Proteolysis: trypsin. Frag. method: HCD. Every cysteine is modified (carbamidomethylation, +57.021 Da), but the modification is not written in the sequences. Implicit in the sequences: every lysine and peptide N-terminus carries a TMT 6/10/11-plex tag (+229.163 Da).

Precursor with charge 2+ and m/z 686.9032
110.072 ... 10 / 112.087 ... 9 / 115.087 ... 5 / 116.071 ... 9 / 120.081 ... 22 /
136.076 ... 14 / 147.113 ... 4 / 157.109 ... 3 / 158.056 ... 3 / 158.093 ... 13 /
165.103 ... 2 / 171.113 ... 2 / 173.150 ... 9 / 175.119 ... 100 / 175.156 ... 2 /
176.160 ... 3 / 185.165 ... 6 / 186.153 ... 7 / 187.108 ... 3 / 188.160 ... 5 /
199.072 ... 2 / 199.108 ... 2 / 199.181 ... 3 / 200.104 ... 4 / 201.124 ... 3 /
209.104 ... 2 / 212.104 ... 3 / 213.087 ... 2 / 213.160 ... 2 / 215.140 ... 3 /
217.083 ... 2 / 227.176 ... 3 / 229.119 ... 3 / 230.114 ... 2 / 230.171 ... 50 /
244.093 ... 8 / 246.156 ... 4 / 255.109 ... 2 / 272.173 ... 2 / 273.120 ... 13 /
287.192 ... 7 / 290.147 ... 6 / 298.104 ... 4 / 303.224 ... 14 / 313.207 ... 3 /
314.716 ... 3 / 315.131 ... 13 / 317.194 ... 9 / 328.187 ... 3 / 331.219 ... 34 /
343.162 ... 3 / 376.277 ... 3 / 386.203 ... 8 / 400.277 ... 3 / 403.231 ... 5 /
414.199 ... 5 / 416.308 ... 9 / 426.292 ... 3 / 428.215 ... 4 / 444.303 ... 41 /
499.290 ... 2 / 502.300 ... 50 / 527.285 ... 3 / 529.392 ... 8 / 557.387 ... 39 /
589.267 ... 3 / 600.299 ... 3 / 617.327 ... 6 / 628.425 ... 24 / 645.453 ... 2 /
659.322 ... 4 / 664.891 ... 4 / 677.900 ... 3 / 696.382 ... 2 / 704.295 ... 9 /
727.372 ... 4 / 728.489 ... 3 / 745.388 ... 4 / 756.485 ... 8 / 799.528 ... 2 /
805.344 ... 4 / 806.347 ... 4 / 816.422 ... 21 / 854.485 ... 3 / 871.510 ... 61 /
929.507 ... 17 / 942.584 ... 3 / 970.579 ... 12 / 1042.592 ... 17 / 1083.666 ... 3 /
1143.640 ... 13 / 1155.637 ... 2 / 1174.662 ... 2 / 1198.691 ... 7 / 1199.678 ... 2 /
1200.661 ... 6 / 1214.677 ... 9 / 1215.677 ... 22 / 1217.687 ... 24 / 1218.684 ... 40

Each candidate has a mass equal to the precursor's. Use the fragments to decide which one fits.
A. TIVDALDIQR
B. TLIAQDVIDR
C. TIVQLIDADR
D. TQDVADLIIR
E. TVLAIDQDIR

Chosen: B (TLIAQDVIDR). Compare the matched b and y ions: 6 for A, 18 for B, 8 for C, 4 for D and 6 for E.

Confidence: 0.99
Peak identities:
112.087 imm R-NH3
157.109 y1-H2O
158.093 y1-NH3
175.119 y1
185.165 internal VI-CO
199.181 internal LI-CO
200.104 internal AQ
201.124 internal ID-CO
213.160 internal VI
227.176 internal LI
229.119 internal ID
230.171 tag ion
244.093 internal QD
273.120 y2-NH3
290.147 y2
303.224 a1
315.131 internal AQD
328.187 internal DVI
331.219 b1
343.162 internal QDV
386.203 y3-NH3
403.231 y3
414.199 internal AQDV
416.308 a2
426.292 b2-H2O
428.215 internal IAQD
444.303 b2
502.300 y4
529.392 a3
557.387 b3
600.299 y5-NH3
617.327 y5
628.425 b4
677.900 precursor-H2O++
727.372 y6-H2O
728.489 a5
745.388 y6
756.485 b5
816.422 y7
854.485 b6-NH3
871.510 b6
929.507 y8
942.584 a7
970.579 b7
1042.592 y9
1083.666 b8
1198.691 b9